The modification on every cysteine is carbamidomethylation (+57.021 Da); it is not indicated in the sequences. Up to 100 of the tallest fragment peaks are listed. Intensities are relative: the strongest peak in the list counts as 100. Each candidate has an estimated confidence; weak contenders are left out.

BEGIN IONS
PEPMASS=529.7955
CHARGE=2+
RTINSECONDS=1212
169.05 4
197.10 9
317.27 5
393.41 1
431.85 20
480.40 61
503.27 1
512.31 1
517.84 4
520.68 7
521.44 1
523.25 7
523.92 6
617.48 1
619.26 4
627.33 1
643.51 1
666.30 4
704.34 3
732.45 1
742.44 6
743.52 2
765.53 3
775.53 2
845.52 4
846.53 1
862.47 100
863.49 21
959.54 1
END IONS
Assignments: 169.05 a2, 197.10 b2, 317.27 y3, 431.85 y8++, 480.40 y9++, 520.68 prec-H2O++, 627.33 b6, 666.30 y6, 742.44 b7, 743.52 b7 13C, 765.53 y7, 845.52 y8-NH3, 846.53 y8-NH3 13C, 862.47 y8, 863.49 y8 13C
Best candidate: VPPVYADLGK, probability 99%
Mods: none; Molecular formula: C50H79N11O14; Calculated mass: 1057.5808 Da; Precursor mass error: -4.1 ppm; Matched intensity: 88%; Bond coverage: 6 of 9; Order not shown by the fragments: Y5-A6, L8-K10

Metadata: Sample organism: Doryteuthis pealeii. Sample conditions: extract: SDS-PAGE in-gel tryptic digest. Peptides were generated by digestion with trypsin. The mass spectrometer used was LTQ Orbitrap, with CID as the fragmentation method. Expect fragment mass errors of up to 0.5 m/z.